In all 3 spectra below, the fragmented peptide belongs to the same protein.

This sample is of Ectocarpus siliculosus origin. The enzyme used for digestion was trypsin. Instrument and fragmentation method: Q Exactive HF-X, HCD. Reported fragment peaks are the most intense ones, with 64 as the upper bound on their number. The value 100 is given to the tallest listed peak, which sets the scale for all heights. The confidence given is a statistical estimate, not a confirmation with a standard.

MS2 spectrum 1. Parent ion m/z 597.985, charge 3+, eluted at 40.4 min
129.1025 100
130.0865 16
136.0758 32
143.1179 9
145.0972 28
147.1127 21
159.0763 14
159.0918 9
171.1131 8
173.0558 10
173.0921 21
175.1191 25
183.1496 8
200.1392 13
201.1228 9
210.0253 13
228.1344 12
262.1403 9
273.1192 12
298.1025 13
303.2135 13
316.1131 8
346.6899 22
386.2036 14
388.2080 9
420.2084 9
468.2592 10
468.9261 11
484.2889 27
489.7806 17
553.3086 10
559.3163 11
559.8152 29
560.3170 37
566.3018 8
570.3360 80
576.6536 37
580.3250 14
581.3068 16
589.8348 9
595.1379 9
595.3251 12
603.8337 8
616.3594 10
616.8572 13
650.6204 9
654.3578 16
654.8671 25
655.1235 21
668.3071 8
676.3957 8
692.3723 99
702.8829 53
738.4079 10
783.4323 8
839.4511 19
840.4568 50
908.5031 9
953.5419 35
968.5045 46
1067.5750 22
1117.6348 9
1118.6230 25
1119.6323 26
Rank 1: EVVREVAGLM[+15.9949]PYEKR, 0.99
Fragment assignments: immonium Y at 136.0758, y1 at 175.1191, a2 at 201.1228, internal VAG at 228.1344, y2 at 303.2135, y5 2+ at 346.6899, y6-CH4SO 2+ at 388.2080, y6 2+ at 420.2084, b4 at 484.2889, parent-CH4SO 3+ at 576.6536, y10-H2O 2+ at 581.3068, y4 at 595.3251, y5 at 692.3723, b7 at 783.4323, b8 at 840.4568, b9 at 953.5419

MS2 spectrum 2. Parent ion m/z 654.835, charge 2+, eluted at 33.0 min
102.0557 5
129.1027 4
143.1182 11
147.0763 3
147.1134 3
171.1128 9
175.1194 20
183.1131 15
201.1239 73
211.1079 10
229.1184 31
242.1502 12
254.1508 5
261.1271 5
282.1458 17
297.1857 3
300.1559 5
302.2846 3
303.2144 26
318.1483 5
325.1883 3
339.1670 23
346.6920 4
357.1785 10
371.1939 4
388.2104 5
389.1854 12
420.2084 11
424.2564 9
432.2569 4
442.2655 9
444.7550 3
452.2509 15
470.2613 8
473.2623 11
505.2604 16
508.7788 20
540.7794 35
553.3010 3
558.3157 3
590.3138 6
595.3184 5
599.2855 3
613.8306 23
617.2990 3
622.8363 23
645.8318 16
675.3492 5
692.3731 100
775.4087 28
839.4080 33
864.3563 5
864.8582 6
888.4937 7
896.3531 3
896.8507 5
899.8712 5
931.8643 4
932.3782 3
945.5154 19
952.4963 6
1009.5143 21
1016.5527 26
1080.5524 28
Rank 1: EVAGLM[+15.9949]PYEKR, 0.99
Fragment assignments: a1 at 102.0557, internal VA-CO at 143.1182, internal VA at 171.1128, y1 at 175.1194, a2 at 201.1239, b2-H2O at 211.1079, b2 at 229.1184, internal AGL at 242.1502, internal LM[+15.9949] at 261.1271, b3-H2O at 282.1458, b3 at 300.1559, y2 at 303.2144, internal GLM[+15.9949] at 318.1483, b4-H2O at 339.1670, y5 2+ at 346.6920, b4 at 357.1785, y6-CH4SO 2+ at 388.2104, internal AGLM[+15.9949] at 389.1854, y6 2+ at 420.2084, y3 at 432.2569, a5 at 442.2655, b5-H2O at 452.2509, b5 at 470.2613, y8-CH4SO 2+ at 473.2623, y8 2+ at 505.2604, y9-CH4SO 2+ at 508.7788, y9 2+ at 540.7794, b6-CH4SO at 553.3010, y10-CH4SO 2+ at 558.3157, y10 2+ at 590.3138, y4 at 595.3184, b6-H2O at 599.2855, b6 at 617.2990, parent-CH4SO 2+ at 622.8363, parent-H2O 2+ at 645.8318, y5-NH3 at 675.3492, y5 at 692.3731, y6-CH4SO at 775.4087, y6 at 839.4080, y7-CH4SO at 888.4937, y8-CH4SO at 945.5154, y7 at 952.4963, y8 at 1009.5143, y9-CH4SO at 1016.5527, y9 at 1080.5524

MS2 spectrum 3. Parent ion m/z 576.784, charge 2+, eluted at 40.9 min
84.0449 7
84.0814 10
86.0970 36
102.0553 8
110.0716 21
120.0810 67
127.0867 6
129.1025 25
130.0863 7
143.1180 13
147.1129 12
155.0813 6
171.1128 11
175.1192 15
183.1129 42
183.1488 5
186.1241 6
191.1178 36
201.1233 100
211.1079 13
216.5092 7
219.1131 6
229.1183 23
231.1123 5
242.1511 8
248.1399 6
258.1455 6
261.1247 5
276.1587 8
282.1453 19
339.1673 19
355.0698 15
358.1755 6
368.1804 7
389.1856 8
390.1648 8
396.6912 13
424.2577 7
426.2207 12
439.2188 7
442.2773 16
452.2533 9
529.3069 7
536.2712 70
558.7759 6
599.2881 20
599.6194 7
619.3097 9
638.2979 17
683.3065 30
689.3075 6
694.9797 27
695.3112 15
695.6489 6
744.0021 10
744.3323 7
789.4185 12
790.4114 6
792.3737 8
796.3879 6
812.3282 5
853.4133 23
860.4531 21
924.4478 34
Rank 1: EVAGLM[+15.9949]PYEK, 0.99
Fragment assignments: immonium E-H2O at 84.0449, immonium K-NH3 at 84.0814, immonium L/I at 86.0970, a1 at 102.0553, y1-H2O at 129.1025, y1-NH3 at 130.0863, internal VA-CO at 143.1180, y1 at 147.1129, internal VA at 171.1128, a2 at 201.1233, b2-H2O at 211.1079, b2 at 229.1183, internal AGL at 242.1511, y2-H2O at 258.1455, internal LM[+15.9949] at 261.1247, y2 at 276.1587, b3-H2O at 282.1453, b4-H2O at 339.1673, internal AGLM[+15.9949] at 389.1856, internal PYE at 390.1648, y3 at 439.2188, b5-H2O at 452.2533, y4 at 536.2712, b6-H2O at 599.2881, y5-CH4SO at 619.3097, y5 at 683.3065, y7-CH4SO at 789.4185, y6 at 796.3879, y7 at 853.4133, y8-CH4SO at 860.4531, y8 at 924.4478

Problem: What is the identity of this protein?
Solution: 60S ribosomal protein L36 (Esi_0200_0017, D7FQH6).

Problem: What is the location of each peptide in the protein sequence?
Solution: EVVREVAGLMPYEKR (39-53), EVAGLMPYEK (43-52), EVAGLMPYEKR (43-53).

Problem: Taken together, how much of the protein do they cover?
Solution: 15 of the 104 residues, or 14%.